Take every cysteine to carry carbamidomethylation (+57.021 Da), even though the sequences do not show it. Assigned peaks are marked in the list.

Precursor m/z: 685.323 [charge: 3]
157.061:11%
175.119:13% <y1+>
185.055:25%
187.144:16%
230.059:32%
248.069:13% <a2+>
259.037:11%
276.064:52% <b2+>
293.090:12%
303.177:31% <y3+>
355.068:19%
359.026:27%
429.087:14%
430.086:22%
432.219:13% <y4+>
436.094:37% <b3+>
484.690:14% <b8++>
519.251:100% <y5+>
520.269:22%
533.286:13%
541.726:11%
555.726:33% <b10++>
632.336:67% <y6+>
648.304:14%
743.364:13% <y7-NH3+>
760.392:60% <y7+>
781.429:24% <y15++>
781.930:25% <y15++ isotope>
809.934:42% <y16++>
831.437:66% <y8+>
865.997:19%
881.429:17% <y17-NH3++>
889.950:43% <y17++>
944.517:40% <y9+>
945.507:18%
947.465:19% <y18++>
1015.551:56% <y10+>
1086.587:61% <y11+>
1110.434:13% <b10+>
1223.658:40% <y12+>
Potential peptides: {"CDCGPQLHAALAQISEAGR": 0.99}
Mods: only the fixed ones
Molecular formula: C83H136N28O29S2
Monoisotopic mass: 2052.9469 Da
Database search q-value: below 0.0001
Neutral mass: 2052.947 Da

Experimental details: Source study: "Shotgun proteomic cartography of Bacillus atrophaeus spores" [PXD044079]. The sample originates from Bacillus atrophaeus ATCC 9372. Experimental condition: strain: ATCC 9372; material: spores; extract: SDS-PAGE single band, trypsin digest. Proteolysis was carried out with trypsin. MS/MS acquired on Q Exactive HF.